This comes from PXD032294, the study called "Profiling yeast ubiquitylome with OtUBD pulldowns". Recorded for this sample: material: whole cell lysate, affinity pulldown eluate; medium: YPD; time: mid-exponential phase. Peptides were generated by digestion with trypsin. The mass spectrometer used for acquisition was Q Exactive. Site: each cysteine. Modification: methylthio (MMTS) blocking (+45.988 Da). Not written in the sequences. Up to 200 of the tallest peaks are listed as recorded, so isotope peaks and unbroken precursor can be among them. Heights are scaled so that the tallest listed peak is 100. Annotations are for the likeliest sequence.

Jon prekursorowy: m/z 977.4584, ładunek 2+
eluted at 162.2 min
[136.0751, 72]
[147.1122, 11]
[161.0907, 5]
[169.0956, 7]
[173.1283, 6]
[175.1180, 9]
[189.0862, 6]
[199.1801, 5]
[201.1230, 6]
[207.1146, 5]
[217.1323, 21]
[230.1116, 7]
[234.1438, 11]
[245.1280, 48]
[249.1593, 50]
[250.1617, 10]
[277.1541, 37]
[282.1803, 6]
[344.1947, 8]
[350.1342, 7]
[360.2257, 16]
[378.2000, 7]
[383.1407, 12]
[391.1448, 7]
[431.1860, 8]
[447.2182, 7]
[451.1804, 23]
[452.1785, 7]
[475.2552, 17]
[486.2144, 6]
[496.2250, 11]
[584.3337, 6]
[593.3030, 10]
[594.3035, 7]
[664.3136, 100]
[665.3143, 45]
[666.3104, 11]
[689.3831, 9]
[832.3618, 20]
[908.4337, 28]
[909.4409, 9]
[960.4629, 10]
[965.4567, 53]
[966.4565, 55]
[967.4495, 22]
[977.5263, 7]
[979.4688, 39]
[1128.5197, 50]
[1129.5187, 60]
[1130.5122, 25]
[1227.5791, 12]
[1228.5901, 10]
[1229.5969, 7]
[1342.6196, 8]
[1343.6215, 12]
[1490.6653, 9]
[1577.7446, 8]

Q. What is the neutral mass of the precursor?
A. 1952.902 Da, which is the difference m/z − 1.00728 multiplied by 2.

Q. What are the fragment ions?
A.
* 664.3136 = y6
* 136.0751 = imm. Y
* 1129.5187 = y10 isotope
* 966.4565 = y9 isotope
* 965.4567 = y9
* 1128.5197 = y10
* 249.1593 = a2
* 245.1280 = internal PF
* 665.3143 = y6 isotope
* 277.1541 = b2
* 908.4337 = y8
* 1130.5122 = y10 2nd isotope
* 451.1804 = internal TSFD
* 217.1323 = internal PF-CO
* 383.1407 = y3
* 1343.6215 = y12 isotope
* 1227.5791 = y11
* 147.1122 = y1
* 496.2250 = y4
* 234.1438 = y2
* 1228.5901 = y11 isotope
* 250.1617 = a2 isotope
* 909.4409 = y8 isotope
* 1342.6196 = y12
* 447.2182 = b4-H2O
* 169.0956 = internal PA
* 1229.5969 = y11 2nd isotope
* 378.2000 = b3
* 350.1342 = internal SFD
* 189.0862 = internal TS
* 282.1803 = internal PAL
* 161.0907 = internal TS-CO

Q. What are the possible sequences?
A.
- YLTSFDVYGPFPALCSK, probability 0.99

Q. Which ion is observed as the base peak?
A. The peak at m/z 664.3136 comes from y6, that is, the last 6 residues (PALCSK), charge 1+.

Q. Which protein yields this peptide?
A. Rab proteins geranylgeranyltransferase component A (MRS6, P32864), residues 264 to 280.

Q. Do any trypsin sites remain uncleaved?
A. It has none.

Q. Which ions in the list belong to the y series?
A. y1, y2, y3, y4, y6, y8, y9, y10, y11 and y12.